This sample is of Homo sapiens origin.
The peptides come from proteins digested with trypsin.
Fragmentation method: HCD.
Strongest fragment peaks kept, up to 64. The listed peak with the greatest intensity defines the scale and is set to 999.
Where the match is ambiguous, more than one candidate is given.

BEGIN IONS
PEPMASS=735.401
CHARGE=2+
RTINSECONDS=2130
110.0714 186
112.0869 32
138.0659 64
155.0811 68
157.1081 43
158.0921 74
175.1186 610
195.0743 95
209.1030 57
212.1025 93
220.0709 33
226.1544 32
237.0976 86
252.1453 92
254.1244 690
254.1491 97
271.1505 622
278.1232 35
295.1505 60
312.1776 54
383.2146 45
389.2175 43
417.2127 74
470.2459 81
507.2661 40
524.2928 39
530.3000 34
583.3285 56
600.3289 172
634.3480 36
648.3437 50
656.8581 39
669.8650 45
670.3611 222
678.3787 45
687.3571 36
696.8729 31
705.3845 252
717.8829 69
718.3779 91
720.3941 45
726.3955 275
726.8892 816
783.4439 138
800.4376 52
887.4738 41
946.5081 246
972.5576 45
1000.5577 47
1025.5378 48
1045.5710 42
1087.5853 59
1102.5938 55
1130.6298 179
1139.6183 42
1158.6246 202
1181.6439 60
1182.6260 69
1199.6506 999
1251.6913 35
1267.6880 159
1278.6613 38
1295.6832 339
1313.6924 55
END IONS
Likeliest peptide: NRPGVYISLSAHR
Conf.: 0.99
Mods: none
Calculated mass: 1468.7899 Da
Matched intensity: 85%
Protein's organism: Homo sapiens
Observed mass: 1468.787 Da
Residues the ladder does not order: none
Ion assignments:
* 110.07 = imm. H
* 112.09 = imm. R-NH3
* 155.08 = int PG
* 157.11 = y1-H2O
* 158.09 = y1-NH3
* 175.12 = y1
* 209.10 = int AH
* 254.12 = b2-NH3
* 254.15 = int PGV
* 271.15 = b2
* 295.15 = y2-NH3
* 312.18 = y2
* 383.21 = y3
* 417.21 = int PGVY
* 470.25 = y4
* 507.27 = b5-NH3
* 524.29 = b5
* 530.30 = int PGVYI
* 583.33 = y5
* 600.33 = y11²⁺
* 648.34 = b12²⁺
* 669.87 = y12-NH3²⁺
* 670.36 = y6
* 678.38 = y12²⁺
* 687.36 = b6
* 726.40 = prec-H2O²⁺
* 726.89 = prec-NH3²⁺
* 783.44 = y7
* 800.44 = b7
* 887.47 = b8
* 946.51 = y8
* 972.56 = a9
* 1000.56 = b9
* 1045.57 = y9
* 1087.59 = b10
* 1102.59 = y10
* 1130.63 = a11
* 1158.62 = b11
* 1181.64 = y11-H2O
* 1182.63 = y11-NH3
* 1199.65 = y11
* 1267.69 = a12
* 1278.66 = b12-NH3
* 1295.68 = b12